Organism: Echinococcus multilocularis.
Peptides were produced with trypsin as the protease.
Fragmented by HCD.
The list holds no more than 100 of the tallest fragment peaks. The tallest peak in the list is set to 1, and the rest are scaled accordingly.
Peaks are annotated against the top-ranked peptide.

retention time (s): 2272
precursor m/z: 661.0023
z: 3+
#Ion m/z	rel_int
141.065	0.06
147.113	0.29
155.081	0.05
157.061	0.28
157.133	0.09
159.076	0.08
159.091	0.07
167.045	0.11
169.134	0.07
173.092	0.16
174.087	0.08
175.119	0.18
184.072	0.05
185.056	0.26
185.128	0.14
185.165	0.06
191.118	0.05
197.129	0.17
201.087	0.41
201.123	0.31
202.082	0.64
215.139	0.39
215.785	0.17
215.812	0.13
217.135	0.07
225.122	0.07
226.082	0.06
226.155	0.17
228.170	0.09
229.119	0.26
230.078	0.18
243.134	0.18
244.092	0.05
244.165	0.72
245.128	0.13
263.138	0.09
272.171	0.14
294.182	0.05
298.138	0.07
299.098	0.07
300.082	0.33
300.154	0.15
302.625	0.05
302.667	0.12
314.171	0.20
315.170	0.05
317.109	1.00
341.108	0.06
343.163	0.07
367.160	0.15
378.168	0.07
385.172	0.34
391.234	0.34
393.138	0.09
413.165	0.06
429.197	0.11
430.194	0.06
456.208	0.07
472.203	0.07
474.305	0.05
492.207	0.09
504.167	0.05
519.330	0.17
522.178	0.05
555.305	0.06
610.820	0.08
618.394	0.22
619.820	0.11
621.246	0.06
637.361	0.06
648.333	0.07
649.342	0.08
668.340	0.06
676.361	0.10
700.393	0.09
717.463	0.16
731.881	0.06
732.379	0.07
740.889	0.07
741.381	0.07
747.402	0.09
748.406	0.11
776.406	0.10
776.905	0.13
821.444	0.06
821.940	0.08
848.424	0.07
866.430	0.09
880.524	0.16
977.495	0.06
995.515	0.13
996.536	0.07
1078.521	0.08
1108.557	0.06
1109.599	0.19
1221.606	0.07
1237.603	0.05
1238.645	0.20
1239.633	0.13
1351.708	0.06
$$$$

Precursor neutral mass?
The calculation (m/z − 1.00728) × 3 returns 1979.985 Da.

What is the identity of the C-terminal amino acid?
K (lysine).

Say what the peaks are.
147.113 -> y1 +K, 244.165 -> y2 +P, 391.234 -> y3 +F, 519.330 -> y4 +K, 618.394 -> y5 +V, 717.463 -> y6 +V, 880.524 -> y7 +Y, 1109.599 -> y9 +ND, 555.305 -> y9++, 1238.645 -> y10 +E, 619.820 -> y10++, 1351.708 -> y11 +I, 676.361 -> y11++, 740.889 -> y12++ +E, 776.406 -> y13++ +A, 202.082 -> b2 +SN, 317.109 -> b3 +D, 430.194 -> b4 +L, 226.155 -> y2-H2O, 1221.606 -> y10-NH3, 610.820 -> y10-H2O++, 731.881 -> y12-H2O++, 732.379 -> y12-NH3++, 184.072 -> b2-H2O, 185.056 -> b2-NH3, 299.098 -> b3-H2O, 300.082 -> b3-NH3, 413.165 -> b4-NH3, 174.087 -> a2, 157.133 -> int(LA-CO), 173.092 -> int(AE-CO), 185.128 -> int(LA), 201.087 -> int(AE), 201.123 -> int(DL-CO), 215.139 -> int(EI-CO), 217.135 -> int(FP-CO), 225.122 -> int(EI-H2O), 226.082 -> int(EN-H2O), 228.170 -> int(VK), 229.119 -> int(DL), 230.078 -> int(ND), 243.134 -> int(EI), 244.092 -> int(EN), 245.128 -> int(FP), 263.138 -> int(YV), 300.154 -> int(DLA), 314.171 -> int(LAE), 343.163 -> int(NDL), 378.168 -> int(DYV), 393.138 -> int(NDY), 429.197 -> int(DLAE), 472.203 -> int(IEND), 474.305 -> int(VVKF), 492.207 -> int(NDYV), 776.905 -> y13++ isotope

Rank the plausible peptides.
SNDLAEIENDYVVKFPK
Certainty: near certain, 99%

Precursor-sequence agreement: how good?
Theoretical m/z 661.0020; mass error +0.5 ppm.

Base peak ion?
Assignment for m/z 317.109: b3, i.e. the first 3 residues (SND), charge 1+.

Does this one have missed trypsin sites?
The sequence shows 1: after K14.

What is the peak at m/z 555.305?
The ion y9++ accounts for m/z 555.305: the last 9 residues (NDYVVKFPK), charge 2+.